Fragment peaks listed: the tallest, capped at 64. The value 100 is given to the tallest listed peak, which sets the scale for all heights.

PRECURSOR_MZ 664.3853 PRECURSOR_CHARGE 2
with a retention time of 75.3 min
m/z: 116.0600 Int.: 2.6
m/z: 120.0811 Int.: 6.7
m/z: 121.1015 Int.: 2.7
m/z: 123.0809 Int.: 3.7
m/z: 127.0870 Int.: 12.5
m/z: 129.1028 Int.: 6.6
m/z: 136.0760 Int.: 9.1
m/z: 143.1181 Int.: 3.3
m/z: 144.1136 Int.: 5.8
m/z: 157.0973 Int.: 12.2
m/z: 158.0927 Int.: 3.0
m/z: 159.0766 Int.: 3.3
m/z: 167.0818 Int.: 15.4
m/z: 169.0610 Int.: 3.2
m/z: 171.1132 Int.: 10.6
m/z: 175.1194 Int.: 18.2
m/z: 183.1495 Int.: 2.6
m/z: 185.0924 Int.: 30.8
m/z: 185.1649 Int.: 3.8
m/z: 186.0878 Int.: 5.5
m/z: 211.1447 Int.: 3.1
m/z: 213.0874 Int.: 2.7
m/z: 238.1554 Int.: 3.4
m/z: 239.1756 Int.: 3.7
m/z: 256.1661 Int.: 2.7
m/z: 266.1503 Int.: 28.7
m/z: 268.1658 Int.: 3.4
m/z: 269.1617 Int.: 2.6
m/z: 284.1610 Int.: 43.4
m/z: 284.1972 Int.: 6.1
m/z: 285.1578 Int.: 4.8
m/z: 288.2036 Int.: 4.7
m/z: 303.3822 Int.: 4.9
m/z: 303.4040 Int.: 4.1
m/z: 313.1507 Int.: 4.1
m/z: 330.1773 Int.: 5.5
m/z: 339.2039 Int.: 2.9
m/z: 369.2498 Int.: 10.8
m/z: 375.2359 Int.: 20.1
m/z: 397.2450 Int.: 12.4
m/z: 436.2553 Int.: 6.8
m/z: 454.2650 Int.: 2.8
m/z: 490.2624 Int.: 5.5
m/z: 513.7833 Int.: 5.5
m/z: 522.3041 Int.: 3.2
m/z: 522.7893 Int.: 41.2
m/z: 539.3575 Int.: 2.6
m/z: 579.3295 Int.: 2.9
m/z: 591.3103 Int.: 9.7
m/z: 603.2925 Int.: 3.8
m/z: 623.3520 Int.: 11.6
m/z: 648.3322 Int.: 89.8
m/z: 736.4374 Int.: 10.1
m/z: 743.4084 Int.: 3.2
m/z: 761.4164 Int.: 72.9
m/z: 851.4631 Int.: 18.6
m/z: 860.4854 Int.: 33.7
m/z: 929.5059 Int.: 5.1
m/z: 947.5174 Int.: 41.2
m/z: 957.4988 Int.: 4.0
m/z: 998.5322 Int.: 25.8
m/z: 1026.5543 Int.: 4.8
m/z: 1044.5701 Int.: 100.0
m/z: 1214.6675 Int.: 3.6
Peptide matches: {"LGIPSVIGTDSIR": "99%"}
Mods: none | Elemental formula: C58H102N16O19 | Theoretical neutral mass: 1326.7507 Da | Matched intensity: 76% | Organism: Methanococcus maripaludis | Neutral mass: 1326.756 Da | Residues the ladder does not order: none
Ions assigned: a2 143.1181 | int(PS-CO) 157.0973 | y1-NH3 158.0927 | int(GT) 159.0766 | int(PS-H2O) 167.0818 | b2 171.1132 | y1 175.1194 | int(IP-CO) 183.1495 | int(PS) 185.0924 | int(IP) 211.1447 | int(PSV-H2O) 266.1503 | int(GIP) 268.1658 | int(PSV) 284.1610 | b3 284.1972 | y2 288.2036 | y3 375.2359 | int(IPSV) 397.2450 | int(PSVIG) 454.2650 | y4 490.2624 | y10-H2O^2 513.7833 | y10^2 522.7893 | y11^2 579.3295 | y5 591.3103 | y6 648.3322 | y7-H2O 743.4084 | y7 761.4164 | y8 860.4854 | y9-H2O 929.5059 | y9 947.5174 | y10-H2O 1026.5543 | y10 1044.5701 | y12 1214.6675

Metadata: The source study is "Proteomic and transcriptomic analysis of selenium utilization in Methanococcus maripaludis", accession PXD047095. Species: Methanococcus maripaludis. Experimental condition: strain: JJ (DSM 2067); genome: CP026606; material: cells; medium: McSe medium. Proteolytic enzyme: trypsin. The mass spectrometer used was Q Exactive, with HCD as the fragmentation method.